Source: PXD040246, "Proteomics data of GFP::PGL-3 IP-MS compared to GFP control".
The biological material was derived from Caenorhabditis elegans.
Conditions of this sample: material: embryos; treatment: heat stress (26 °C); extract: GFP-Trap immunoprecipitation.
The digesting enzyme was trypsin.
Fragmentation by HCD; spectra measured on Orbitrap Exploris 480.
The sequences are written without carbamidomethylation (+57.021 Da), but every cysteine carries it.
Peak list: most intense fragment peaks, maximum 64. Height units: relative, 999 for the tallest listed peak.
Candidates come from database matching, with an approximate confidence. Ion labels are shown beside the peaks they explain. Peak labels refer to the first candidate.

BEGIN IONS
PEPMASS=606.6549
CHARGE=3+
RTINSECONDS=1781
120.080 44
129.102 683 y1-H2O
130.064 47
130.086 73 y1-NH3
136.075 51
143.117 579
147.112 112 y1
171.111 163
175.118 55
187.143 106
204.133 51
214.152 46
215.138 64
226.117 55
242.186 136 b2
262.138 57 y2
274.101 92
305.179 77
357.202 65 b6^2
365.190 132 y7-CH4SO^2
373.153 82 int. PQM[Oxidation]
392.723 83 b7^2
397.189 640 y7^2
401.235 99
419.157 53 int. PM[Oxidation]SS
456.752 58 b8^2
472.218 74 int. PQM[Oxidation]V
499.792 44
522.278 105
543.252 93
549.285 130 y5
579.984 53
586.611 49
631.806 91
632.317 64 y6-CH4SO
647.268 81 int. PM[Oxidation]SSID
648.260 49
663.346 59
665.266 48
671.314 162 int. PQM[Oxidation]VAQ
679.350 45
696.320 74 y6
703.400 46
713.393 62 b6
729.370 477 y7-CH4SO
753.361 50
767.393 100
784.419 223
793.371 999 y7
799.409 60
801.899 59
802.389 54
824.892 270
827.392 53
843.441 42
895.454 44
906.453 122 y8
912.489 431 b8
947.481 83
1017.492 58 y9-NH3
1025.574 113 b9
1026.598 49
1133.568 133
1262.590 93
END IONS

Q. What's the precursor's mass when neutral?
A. 1816.943 Da, found by subtracting 1.00728 from the m/z and multiplying the difference by 3.

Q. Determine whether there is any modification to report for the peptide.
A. Yes. Modification list: oxidation on M5 and oxidation on M11.

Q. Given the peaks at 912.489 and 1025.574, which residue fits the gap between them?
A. A residue mass of 113.084, that of leucine or isoleucine (L/I), matches the observed gap of 113.085.

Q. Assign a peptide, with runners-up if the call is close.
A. IKPQM[Oxidation]VAQIPM[Oxidation]SSIDK
Probability: 99%
Competing matches: none found

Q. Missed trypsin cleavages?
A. Missed sites: 0.

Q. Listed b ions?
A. b2, b6, b7, b8 and b9.